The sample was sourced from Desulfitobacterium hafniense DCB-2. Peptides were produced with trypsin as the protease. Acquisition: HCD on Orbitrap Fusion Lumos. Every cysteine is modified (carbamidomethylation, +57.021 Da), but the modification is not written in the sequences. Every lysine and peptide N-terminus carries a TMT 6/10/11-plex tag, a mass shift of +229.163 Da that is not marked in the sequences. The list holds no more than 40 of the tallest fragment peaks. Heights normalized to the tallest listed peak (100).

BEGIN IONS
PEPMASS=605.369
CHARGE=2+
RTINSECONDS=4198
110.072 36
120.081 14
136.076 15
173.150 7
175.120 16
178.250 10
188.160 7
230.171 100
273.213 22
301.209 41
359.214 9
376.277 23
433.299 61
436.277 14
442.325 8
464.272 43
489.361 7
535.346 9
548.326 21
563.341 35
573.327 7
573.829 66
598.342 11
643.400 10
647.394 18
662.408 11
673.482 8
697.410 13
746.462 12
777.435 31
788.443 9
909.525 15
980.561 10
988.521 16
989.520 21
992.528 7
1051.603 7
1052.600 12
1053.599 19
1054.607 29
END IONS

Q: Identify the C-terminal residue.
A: Lysine (K).

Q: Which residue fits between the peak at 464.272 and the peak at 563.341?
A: It works out to 99.069, which fits valine (V) (residue mass 99.068).

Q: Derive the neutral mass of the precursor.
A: Using (m/z − 1.00728) × 2, the mass is 1208.723 Da.

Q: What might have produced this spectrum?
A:
1) AYVVDGK (firm)

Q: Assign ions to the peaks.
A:
m/z 136.076: imm(Y)
m/z 230.171: intact tag
m/z 273.213: a1+
m/z 301.209: b1+
m/z 376.277: y1+
m/z 433.299: y2+
m/z 436.277: a2+
m/z 464.272: b2+
m/z 535.346: a3+
m/z 548.326: y3+
m/z 563.341: b3+
m/z 647.394: y4+
m/z 662.408: b4+
m/z 746.462: y5+
m/z 777.435: b5+
m/z 909.525: y6+